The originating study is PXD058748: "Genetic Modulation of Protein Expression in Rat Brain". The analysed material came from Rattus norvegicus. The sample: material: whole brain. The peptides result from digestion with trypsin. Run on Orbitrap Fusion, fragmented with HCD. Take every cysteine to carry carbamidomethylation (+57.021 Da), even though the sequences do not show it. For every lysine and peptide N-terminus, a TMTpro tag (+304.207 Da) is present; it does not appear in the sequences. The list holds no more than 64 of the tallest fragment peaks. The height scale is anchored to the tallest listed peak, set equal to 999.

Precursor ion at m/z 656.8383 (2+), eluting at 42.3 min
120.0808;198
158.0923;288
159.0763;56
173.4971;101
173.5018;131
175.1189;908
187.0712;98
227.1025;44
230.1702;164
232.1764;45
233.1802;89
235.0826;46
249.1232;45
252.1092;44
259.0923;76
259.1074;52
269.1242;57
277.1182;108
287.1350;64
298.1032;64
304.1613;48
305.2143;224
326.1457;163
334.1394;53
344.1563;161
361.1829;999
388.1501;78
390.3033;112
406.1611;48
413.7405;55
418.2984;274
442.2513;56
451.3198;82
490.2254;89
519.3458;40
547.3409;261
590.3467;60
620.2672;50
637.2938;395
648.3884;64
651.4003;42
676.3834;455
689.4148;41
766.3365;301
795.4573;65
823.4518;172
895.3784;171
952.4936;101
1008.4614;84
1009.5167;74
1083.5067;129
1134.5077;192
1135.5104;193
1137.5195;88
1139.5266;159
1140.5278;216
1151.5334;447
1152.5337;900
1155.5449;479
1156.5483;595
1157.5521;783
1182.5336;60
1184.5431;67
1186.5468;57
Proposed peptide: LEEFEGER
P(correct): 99%
Mods: only the fixed ones; Molecular formula: C51[13C]7H90N12[15N]2O20; Explained intensity: 52%; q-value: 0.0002; Protein: Golgin A3 (Golga3, D3ZLD5); Residues the ladder does not order: none
Assignments: 361.1829 -> y3 | 175.1189 -> y1 | 676.3834 -> b3 | 637.2938 -> y5 | 766.3365 -> y6 | 158.0923 -> y1-NH3 | 418.2984 -> b1 | 547.3409 -> b2 | 305.2143 -> whole tag | 120.0808 -> imm. F | 823.4518 -> b4 | 895.3784 -> y7 | 344.1563 -> y3-NH3 | 390.3033 -> a1 | 277.1182 -> EF internal | 952.4936 -> b5 | 187.0712 -> EG internal | 490.2254 -> y4 | 388.1501 -> EEF-H2O internal | 259.0923 -> EE internal | 1009.5167 -> b6 | 795.4573 -> a4 | 648.3884 -> a3 | 287.1350 -> y2-NH3 | 159.0763 -> EG-CO internal | 334.1394 -> FEG internal | 259.1074 -> EF-H2O internal | 620.2672 -> y5-NH3 | 304.1613 -> y2 | 406.1611 -> EEF internal | 249.1232 -> EF-CO internal | 519.3458 -> a2